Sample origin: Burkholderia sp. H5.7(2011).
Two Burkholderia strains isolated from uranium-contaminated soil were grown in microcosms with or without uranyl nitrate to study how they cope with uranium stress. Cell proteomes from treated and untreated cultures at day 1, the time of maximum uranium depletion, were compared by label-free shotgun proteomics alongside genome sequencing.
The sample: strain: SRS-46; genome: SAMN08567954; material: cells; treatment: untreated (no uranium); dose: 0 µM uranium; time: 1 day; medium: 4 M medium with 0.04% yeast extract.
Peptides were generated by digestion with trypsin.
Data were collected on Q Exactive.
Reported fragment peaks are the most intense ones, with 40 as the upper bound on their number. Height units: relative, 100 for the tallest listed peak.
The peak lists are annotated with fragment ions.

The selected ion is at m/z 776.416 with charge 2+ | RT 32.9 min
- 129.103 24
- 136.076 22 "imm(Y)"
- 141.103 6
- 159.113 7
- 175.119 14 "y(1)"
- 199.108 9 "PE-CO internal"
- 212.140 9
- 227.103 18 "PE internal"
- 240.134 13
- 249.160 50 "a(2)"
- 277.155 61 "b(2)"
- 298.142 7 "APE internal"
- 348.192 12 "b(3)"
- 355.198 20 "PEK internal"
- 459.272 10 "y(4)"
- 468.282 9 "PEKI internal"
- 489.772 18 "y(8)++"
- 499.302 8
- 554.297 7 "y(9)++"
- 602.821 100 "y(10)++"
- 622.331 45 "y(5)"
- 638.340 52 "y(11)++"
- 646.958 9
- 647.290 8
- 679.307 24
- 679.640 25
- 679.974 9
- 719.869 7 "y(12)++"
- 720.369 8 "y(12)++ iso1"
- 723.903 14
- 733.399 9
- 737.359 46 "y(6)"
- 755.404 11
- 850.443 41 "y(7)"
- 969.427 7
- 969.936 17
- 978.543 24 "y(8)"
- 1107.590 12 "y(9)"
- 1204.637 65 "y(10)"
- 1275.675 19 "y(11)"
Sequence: LYAPEKIDYAVNR
Assignment confidence: 99%
Could also be: none close
PTMs: none
Cleavages seen: 10 of 12
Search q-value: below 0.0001
Neutral mass: 1550.817 Da
Order not fixed by the main ion series: A10-N12